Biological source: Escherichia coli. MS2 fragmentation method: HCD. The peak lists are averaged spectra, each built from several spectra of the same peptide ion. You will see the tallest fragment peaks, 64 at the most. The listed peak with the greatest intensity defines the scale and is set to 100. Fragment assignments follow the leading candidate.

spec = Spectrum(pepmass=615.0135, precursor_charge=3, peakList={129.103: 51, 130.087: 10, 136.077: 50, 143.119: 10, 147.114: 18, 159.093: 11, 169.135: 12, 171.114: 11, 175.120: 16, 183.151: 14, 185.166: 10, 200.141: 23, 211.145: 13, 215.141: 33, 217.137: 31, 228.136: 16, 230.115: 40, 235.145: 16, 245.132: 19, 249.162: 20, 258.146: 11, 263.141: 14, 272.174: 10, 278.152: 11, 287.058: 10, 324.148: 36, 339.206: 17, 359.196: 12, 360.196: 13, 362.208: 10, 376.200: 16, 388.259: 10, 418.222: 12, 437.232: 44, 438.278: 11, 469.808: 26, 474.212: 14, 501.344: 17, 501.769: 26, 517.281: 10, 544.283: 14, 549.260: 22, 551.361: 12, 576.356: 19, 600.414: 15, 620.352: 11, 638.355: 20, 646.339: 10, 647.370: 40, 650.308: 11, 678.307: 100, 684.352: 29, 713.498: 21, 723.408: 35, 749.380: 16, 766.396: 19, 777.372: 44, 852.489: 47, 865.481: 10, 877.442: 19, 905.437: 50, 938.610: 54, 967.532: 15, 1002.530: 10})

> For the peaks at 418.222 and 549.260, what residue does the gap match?
Peak-to-peak difference 131.038; matches methionine (M), residue mass 131.040.

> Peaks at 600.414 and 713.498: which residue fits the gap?
The residue mass of leucine or isoleucine (L/I) is 113.084, which matches the gap of 113.084.

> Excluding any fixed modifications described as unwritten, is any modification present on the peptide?
No reportable modification.

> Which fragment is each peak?
mz,ion
129.103,y1-H2O
130.087,y1-NH3
147.114,y1
258.146,y2-NH3
339.206,PQL internal
388.259,y3
418.222,b3
438.278,PQLV internal
469.808,y8++
474.212,NMEV internal
501.344,y4
549.260,b4
551.361,PQLVL internal
600.414,y5
650.308,a5
678.307,b5
713.498,y6
749.380,a6
777.372,b6
877.442,a7
905.437,b7
938.610,y8

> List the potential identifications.
1. RFNMEVQPQLVLLQK [high]

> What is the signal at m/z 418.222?
m/z 418.222 corresponds to b3, i.e. the first 3 residues (RFN), charge 1+.

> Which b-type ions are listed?
b3, b4, b5, b6 and b7.

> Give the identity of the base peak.
The annotation at m/z 678.307 is b5, which stands for the first 5 residues (RFNME), charge 1+.

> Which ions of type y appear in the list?
y1, y3, y4, y5, y6 and y8.